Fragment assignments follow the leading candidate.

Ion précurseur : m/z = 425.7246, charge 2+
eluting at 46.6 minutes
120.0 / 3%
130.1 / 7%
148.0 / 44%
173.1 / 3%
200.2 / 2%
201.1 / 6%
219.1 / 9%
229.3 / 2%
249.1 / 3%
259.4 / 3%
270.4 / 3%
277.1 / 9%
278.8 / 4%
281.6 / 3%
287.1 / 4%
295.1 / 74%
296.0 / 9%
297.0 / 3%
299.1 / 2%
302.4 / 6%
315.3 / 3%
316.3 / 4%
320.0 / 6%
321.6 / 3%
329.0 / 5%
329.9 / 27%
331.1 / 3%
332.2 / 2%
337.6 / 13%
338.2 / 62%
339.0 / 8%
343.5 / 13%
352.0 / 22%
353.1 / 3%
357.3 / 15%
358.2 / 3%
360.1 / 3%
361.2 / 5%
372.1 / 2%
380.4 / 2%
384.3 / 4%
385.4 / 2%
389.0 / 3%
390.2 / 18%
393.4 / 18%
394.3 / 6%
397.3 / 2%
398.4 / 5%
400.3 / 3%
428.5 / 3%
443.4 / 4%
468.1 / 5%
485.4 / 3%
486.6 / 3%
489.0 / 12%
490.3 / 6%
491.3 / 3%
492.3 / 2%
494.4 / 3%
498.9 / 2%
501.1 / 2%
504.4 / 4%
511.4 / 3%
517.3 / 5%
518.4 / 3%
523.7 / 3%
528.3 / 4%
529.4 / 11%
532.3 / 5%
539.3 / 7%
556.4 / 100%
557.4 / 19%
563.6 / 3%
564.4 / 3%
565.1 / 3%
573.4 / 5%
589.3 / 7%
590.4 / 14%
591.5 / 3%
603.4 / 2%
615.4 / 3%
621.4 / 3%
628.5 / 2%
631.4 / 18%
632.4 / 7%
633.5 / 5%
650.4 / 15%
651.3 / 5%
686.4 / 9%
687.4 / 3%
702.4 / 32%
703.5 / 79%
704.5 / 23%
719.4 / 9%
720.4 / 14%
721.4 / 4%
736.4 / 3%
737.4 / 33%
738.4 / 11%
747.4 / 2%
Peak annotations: 120.0 = imm F; 130.1 = y1-H2O; 148.0 = y1; 201.1 = b2; 277.1 = y2-H2O; 295.1 = y2; 357.3 = b3; 358.2 = b3 isotope; 556.4 = b5; 557.4 = b5 isotope; 650.4 = y5; 651.3 = y5 isotope; 686.4 = b6-NH3; 687.4 = b6-NH3 isotope; 703.5 = b6; 704.5 = b6 isotope; 719.4 = y6-H2O; 720.4 = y6-NH3; 721.4 = y6-NH3 isotope; 737.4 = y6; 738.4 = y6 isotope
Plausible peptides:
  ISRAQFE	near certain
Mods: none; Precursor mass error: +0.2 ppm; Bond coverage: 5 of 6; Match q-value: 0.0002; Protein match: Iron-sulfur cluster biogenesis chaperone, mitochondrial (ssc1, P22774); Protein's organism: Schizosaccharomyces pombe; Observed mass: 849.435 Da

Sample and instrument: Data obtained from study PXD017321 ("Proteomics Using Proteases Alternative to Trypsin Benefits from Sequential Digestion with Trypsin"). Origin (species): Schizosaccharomyces pombe OY26. Recorded for this sample: strain: oy26; material: whole cell lysate; extract: in-gel digest with GluC. Proteolysis: Glu-C. Instrument used: LTQ Orbitrap Elite. Fragmentation used: CID. Expect fragment mass errors of up to 0.5 m/z.